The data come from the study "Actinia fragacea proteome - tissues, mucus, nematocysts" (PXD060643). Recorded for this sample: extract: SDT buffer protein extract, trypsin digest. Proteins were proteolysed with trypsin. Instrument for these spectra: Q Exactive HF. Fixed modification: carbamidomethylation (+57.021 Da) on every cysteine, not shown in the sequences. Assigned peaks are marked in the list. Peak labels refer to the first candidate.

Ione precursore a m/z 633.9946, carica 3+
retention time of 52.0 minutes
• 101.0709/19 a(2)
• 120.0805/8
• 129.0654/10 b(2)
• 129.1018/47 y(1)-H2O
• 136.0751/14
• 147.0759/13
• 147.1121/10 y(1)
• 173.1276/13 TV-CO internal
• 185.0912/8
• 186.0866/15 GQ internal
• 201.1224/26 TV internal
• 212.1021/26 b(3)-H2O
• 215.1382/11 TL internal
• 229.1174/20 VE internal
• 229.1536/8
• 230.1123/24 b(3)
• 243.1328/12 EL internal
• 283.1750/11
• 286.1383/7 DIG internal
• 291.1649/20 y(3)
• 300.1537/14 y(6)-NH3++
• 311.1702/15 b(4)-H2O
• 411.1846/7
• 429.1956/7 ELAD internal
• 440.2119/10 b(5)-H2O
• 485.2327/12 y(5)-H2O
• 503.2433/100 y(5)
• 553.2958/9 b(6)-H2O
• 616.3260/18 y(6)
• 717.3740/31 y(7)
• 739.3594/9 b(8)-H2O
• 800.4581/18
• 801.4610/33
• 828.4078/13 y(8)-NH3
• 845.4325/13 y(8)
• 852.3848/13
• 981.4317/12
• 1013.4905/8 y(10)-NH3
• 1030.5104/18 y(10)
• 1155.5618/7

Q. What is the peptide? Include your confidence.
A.
1. GATVELADIGQQTLPDGSK - 99%

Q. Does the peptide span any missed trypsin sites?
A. It has none.

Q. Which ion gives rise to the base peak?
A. The signal at m/z 503.2433 is annotated y(5): the last 5 residues (PDGSK), charge 1+.